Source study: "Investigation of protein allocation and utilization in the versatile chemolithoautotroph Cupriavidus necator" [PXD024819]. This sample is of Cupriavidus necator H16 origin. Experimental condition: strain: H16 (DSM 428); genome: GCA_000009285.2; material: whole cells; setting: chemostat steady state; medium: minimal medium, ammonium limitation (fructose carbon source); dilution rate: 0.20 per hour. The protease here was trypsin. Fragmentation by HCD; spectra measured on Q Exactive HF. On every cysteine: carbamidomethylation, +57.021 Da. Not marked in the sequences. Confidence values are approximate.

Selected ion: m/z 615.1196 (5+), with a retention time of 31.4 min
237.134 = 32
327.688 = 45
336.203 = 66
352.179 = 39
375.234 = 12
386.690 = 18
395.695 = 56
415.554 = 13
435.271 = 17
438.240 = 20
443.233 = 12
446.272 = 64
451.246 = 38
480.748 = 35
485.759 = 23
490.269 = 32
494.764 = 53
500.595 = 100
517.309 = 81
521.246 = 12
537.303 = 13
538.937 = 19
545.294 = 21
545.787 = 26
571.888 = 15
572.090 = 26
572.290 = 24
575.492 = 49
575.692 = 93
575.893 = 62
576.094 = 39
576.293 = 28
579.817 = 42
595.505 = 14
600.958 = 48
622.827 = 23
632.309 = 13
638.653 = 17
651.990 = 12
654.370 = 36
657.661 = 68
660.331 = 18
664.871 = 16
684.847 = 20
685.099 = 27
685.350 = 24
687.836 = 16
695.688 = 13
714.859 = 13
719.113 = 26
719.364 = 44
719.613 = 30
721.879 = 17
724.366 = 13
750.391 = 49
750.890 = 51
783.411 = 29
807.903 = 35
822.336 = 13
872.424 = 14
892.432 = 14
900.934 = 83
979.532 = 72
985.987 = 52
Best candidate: VVHVLTHDSIGLGEDGPTHQPVEHAASLR [99%]
PTMs: none; Chemical formula: C133H211N41O43; Precursor mass error: +1.0 ppm; Share of listed intensity explained: 73%; Neutral mass: 3070.562 Da
Peak labels: 237.134 -> internal-VH, 327.688 -> y6++, 336.203 -> b3, 375.234 -> y3, 415.554 -> y11+++, 435.271 -> b4, 446.272 -> y4, 451.246 -> b8++, 485.759 -> b9-H2O++, 490.269 -> y9++, 494.764 -> b9++, 500.595 -> y14+++, 517.309 -> y5, 538.937 -> y15+++, 545.294 -> y10-H2O++, 545.787 -> y10-NH3++, 575.492 -> y27^5, 575.692 -> y27^5 iso1, 575.893 -> y27^5 iso2, 576.094 -> y27^5 iso3, 576.293 -> b17+++, 579.817 -> b11++, 600.958 -> y17+++, 622.827 -> y11++, 638.653 -> y18+++, 654.370 -> y6, 657.661 -> y19+++, 664.871 -> b13++, 721.879 -> y13++, 724.366 -> y21+++, 750.391 -> y14++, 750.890 -> y14++ iso1, 783.411 -> y7, 807.903 -> y15++, 872.424 -> y16++, 900.934 -> y17++, 979.532 -> y9, 985.987 -> y19++